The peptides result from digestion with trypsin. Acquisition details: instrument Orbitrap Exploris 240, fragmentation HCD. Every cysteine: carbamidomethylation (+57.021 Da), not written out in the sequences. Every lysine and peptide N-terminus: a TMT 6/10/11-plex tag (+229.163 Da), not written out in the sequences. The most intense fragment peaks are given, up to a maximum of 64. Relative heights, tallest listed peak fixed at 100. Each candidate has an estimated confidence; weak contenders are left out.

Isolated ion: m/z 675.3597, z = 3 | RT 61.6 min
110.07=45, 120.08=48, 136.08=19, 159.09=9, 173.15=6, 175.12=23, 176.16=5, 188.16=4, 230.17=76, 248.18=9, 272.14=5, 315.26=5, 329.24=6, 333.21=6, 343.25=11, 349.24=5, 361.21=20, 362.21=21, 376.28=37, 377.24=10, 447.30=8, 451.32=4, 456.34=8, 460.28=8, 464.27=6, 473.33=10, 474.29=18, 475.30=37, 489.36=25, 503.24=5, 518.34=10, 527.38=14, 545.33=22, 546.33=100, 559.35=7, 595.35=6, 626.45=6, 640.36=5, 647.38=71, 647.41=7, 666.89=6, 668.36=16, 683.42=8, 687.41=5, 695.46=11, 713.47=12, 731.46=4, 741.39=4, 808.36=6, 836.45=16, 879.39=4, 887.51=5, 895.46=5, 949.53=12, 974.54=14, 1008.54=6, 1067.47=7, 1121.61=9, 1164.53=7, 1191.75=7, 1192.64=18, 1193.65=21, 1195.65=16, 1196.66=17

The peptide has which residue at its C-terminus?
R, that is, arginine.

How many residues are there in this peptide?
Its length is 16 residues.

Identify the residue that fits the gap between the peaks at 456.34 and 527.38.
A residue mass of 71.04, that of alanine (A), matches the observed gap of 71.04.

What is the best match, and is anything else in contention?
{"IIAVSFPSTANEENFR": "99%"}

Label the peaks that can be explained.
120.08: imm. F | 175.12: y1+ | 230.17: cleaved tag | 315.26: a1+ | 343.25: b1+ | 456.34: b2+ | 527.38: b3+ | 626.45: b4+ | 695.46: b5-H2O+ | 713.47: b5+ | 808.36: y6+ | 879.39: y7+ | 1067.47: y9+ | 1164.53: y10+

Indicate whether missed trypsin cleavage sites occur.
No site was missed.

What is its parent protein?
Tensin-1 (Tns1, E9Q0S6), residues 193 to 208.

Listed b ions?
b1, b2, b3, b4 and b5.

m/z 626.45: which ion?
You are looking at b4+ at m/z 626.45, which corresponds to the first 4 residues (IIAV), charge 1+.